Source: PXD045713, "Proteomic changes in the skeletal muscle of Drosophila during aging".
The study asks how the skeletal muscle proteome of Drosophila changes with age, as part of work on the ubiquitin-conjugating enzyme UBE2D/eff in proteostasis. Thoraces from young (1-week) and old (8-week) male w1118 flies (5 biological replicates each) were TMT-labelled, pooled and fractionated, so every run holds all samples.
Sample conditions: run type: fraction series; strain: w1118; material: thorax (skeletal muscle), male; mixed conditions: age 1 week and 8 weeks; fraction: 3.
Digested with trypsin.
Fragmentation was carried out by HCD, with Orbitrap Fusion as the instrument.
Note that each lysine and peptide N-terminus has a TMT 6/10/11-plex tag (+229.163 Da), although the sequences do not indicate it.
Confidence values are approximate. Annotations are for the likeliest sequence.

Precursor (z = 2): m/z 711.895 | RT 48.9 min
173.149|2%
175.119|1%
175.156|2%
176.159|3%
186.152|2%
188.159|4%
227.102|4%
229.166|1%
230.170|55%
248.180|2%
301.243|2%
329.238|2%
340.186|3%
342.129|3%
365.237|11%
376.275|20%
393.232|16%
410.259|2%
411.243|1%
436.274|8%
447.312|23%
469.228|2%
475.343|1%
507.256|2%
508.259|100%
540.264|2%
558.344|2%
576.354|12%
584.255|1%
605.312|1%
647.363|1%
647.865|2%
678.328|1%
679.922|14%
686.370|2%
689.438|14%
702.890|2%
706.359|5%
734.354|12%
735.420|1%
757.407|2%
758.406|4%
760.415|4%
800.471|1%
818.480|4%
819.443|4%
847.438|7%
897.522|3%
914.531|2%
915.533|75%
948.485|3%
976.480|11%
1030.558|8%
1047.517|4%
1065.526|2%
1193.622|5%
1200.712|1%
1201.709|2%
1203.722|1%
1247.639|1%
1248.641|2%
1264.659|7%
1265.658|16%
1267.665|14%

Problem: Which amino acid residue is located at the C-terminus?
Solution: Lysine (K).

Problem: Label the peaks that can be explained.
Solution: {"376.275": "y1", "447.312": "y2", "576.354": "y3", "689.438": "y4", "818.480": "y5", "915.533": "y6", "1030.558": "y7", "393.232": "b1", "508.259": "b2", "605.312": "b3", "734.354": "b4", "847.438": "b5", "976.480": "b6", "1047.517": "b7", "558.344": "y3-H2O", "800.471": "y5-H2O", "897.522": "y6-H2O", "365.237": "a1", "706.359": "a4", "819.443": "a5", "948.485": "a6", "702.890": "parent-H2O++", "227.102": "int(PE)", "340.186": "int(PEL)", "342.129": "int(DPE)", "469.228": "int(PELE)", "540.264": "int(PELEA)", "230.170": "cleaved tag"}

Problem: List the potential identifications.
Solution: YDPELEAK
Match confidence: secure, 99%

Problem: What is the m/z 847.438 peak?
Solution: Peak m/z 847.438 -> b5: the first 5 residues (YDPEL), charge 1+.